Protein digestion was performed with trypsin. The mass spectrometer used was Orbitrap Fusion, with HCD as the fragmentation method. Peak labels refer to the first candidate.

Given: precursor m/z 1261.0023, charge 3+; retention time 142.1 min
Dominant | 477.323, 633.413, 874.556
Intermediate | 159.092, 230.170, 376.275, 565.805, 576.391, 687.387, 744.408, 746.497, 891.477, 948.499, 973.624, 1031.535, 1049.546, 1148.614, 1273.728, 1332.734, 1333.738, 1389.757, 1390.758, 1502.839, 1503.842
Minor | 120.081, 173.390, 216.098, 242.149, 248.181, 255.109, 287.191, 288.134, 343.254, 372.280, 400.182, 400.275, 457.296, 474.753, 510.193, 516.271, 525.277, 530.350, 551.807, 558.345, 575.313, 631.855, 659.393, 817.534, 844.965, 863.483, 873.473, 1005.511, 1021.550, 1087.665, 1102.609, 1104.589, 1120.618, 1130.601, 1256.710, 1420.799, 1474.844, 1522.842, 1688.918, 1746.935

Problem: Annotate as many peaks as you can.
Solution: 376.275 = y1 +K(tmt); 477.323 = y2 +T; 576.391 = y3 +V; 633.413 = y4 +G; 746.497 = y5 +I; 817.534 = y6 +A; 874.556 = y7 +G; 973.624 = y8 +V; 1087.665 = y9 +N; 1273.728 = y11 +GE; 1420.799 = y12 +F; 287.191 = b1 +(tmt)-G; 400.275 = b2 +I; 457.296 = b3 +G; 558.345 = b4 +T; 687.387 = b5 +E; 744.408 = b6 +G; 891.477 = b7 +F; 948.499 = b8 +G; 1049.546 = b9 +T; 1148.614 = b10 +V; 1332.734 = b12 +LA; 1389.757 = b13 +G; 1502.839 = b14 +L; 1688.918 = b15 +W; 1256.710 = y11-NH3; 1503.842 = y13-H2O; 873.473 = b7-H2O; 1031.535 = b9-H2O; 1130.601 = b10-H2O; 372.280 = a2; 530.350 = a4; 659.393 = a5; 863.483 = a7; 1021.550 = a9; 1120.618 = a10; 1474.844 = a14; 216.098 = internal TN; 242.149 = internal LAG; 400.182 = internal GENV; 120.081 = immonium F; 159.092 = immonium W; 230.170 = intact tag; 1333.738 = b12+i; 1390.758 = b13+i

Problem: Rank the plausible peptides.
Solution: (tmt)-GIGTEGFGTVLAGLWGAGNGTNTFGENVGAIGVTK(tmt)
Match probability: 99%
Also possible: none

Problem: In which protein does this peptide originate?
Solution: LD30822p (Dmel\CG6293, Q9VH02), residues 356 to 390.

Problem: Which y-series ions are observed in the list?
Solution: y1, y2, y3, y4, y5, y6, y7, y8, y9, y11 and y12.